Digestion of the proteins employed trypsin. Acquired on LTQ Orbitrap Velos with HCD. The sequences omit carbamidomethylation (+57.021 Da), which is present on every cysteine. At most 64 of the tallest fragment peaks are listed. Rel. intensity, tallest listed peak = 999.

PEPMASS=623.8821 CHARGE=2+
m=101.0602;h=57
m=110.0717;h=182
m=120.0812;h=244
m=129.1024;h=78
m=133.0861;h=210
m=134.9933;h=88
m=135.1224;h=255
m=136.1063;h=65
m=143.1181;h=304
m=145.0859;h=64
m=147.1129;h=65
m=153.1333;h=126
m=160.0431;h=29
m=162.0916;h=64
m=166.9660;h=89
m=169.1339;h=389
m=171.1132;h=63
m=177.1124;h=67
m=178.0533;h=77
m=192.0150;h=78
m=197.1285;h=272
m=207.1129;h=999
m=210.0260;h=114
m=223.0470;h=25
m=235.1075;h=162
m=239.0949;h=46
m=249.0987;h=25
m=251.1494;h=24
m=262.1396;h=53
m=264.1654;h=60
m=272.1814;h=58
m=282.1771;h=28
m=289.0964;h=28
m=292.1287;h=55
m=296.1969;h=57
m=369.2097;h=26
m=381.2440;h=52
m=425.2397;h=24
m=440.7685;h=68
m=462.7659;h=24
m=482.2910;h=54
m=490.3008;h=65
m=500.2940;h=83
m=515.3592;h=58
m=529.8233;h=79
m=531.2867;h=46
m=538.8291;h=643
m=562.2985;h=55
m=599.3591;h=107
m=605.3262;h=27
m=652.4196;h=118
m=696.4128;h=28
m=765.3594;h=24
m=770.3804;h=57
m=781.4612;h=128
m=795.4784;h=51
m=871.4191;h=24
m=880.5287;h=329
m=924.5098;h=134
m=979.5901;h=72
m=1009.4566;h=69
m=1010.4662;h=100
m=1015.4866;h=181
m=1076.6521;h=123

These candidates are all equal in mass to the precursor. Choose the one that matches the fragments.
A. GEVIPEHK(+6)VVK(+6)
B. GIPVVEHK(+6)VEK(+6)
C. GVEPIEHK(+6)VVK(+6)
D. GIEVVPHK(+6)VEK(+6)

Answer: B

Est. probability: 0.99
Fragment annotation:
- 153.13: y(1)
- 282.18: y(2)
- 381.24: y(3)
- 515.36: y(4)
- 652.42: y(5)
- 781.46: y(6)
- 880.53: y(7)
- 440.77: y(7)++
- 979.59: y(8)
- 490.30: y(8)++
- 1076.65: y(9)
- 538.83: y(9)++
- 171.11: b(2)
- 135.12: y(1)-H2O
- 136.11: y(1)-NH3
- 264.17: y(2)-H2O
- 529.82: y(9)-H2O++
- 143.12: a(2)
- 296.20: int(PVV)
- 425.24: int(PVVE)
- 500.29: int(VEHK(+6))
- 562.30: int(PVVEH)
- 696.41: int(PVVEHK(+6))
- 110.07: imm(H)